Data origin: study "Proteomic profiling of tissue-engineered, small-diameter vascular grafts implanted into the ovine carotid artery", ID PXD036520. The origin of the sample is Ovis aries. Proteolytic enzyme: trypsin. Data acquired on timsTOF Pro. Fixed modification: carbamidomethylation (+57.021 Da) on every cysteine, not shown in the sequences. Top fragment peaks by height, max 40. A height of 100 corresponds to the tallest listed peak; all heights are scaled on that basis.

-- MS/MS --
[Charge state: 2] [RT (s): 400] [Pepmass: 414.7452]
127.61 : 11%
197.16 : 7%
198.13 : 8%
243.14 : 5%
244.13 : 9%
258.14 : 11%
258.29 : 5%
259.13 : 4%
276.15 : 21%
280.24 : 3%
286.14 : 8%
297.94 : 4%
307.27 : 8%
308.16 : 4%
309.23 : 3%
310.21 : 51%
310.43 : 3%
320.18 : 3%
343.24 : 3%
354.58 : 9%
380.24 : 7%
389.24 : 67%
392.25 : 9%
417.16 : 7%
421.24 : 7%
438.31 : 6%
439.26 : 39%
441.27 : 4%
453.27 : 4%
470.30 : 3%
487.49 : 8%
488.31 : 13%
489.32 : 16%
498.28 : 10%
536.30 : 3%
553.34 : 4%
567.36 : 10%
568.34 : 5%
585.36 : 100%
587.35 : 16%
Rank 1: DKPVLEK
Match confidence: 90%
Alternative assignments: -
Theoretical neutral mass: 827.4753 Da | Bonds covered: 4 of 6 | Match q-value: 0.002 | Precursor neutral mass: 827.476 Da | Peptide ends: one end was not made by the enzyme
Annotation: 276.15: y2 | 389.24: y3 | 488.31: y4 | 585.36: y5 | 244.13: b2 | 553.34: b5 | 258.14: y2-H2O | 259.13: y2-NH3 | 470.30: y4-H2O | 567.36: y5-H2O | 568.34: y5-NH3 | 536.30: b5-NH3 | 243.14: int. LE | 310.21: int. PVL | 439.26: int. PVLE